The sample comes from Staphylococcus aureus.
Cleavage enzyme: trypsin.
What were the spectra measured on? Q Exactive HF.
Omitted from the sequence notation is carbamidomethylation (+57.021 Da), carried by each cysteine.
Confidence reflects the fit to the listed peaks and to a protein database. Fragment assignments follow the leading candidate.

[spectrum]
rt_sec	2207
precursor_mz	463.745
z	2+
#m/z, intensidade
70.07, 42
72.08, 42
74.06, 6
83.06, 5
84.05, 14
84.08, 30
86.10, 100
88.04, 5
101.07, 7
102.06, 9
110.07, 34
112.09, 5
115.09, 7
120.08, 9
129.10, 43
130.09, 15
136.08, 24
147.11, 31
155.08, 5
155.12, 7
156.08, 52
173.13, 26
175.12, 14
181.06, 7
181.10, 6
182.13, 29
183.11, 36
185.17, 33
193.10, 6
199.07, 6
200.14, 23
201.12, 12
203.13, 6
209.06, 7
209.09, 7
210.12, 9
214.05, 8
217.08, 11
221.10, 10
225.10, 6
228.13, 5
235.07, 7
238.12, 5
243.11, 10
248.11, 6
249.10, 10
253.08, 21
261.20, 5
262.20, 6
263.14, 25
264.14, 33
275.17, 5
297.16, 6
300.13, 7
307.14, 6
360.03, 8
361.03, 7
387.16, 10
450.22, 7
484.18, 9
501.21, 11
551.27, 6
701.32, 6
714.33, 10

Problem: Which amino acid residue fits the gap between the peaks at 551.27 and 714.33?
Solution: Subtraction gives 163.06, which matches the residue mass of tyrosine (Y) (163.06).

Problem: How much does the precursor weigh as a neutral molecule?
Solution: (m/z − 1.00728) × 2 = 925.475 Da.

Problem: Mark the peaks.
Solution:
  147.11 y1
  450.22 y4
  551.27 y5
  714.33 y6
  129.10 y1-H2O
  130.09 y1-NH3
  185.17 a2
  72.08 imm V
  74.06 imm T
  84.05 imm E-H2O
  84.08 imm K-NH3
  86.10 imm L/I
  102.06 imm E
  136.08 imm Y

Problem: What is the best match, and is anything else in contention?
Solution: VIYTSSEK, high

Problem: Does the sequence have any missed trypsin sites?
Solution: Missed cleavages: none.

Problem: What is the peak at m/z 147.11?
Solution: Identity of m/z 147.11: y1 - the last residue (K), charge 1+.

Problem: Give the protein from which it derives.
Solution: Chromosomal replication initiator protein DnaA (dnaA, P68867), residues 182 to 189 (shared; other genes: 1).

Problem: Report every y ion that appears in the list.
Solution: y1, y4, y5 and y6.